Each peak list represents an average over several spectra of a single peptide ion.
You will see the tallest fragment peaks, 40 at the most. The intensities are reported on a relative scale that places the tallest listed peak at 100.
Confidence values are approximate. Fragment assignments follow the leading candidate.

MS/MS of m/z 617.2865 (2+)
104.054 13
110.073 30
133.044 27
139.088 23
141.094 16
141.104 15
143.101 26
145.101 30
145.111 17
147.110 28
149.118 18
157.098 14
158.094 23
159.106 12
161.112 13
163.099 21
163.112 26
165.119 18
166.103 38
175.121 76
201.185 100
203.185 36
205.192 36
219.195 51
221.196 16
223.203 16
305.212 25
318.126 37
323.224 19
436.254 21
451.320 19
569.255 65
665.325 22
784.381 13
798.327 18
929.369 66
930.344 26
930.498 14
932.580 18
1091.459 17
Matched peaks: imm(M) at 104.054; imm(C(cam)) at 133.044; y1-NH3 at 158.094; y1 at 175.121; cleaved tag at 305.212; y2-NH3 at 318.126; b1 at 436.254; y4 at 569.255; b3 at 665.325; y6 at 798.327
Candidate peptides:
  (+304.21)-MNDSFC(+57.02)R: 0.99
Protein: Protein YhgF (yhgF, P46837); Location: 2-8; Protein's organism: Escherichia coli

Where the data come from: The sample derives from Escherichia coli. Fragmented using HCD.